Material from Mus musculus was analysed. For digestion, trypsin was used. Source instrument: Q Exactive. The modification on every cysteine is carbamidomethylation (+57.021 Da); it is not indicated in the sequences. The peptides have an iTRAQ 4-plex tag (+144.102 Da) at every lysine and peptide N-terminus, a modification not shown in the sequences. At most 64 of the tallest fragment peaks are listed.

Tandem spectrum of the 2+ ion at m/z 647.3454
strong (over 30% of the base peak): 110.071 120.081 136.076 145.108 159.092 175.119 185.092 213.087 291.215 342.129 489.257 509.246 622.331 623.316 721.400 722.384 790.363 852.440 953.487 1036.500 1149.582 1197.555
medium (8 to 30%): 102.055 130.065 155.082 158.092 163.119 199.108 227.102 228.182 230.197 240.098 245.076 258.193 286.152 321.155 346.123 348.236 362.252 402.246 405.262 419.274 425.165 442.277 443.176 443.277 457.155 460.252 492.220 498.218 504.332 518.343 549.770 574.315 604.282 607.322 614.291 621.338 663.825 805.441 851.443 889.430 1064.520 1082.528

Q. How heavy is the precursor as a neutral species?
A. The value is 1292.676 Da, the product of (m/z − 1.00728) and 2.

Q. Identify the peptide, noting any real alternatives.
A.
* IFVWDWQR | confident, 99%

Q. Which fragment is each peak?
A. 175.119 y1, 489.257 y3, 604.282 y4, 790.363 y5, 889.430 y6, 1036.500 y7, 258.193 b1, 405.262 b2, 504.332 b3, 805.441 b5, 158.092 y1-NH3, 286.152 y2-NH3, 230.197 a1, 120.081 Imm-F, 159.092 Imm-W, 145.108 intact tag

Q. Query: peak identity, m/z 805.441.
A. It is b5 at m/z 805.441: the first 5 residues (IFVWD), charge 1+.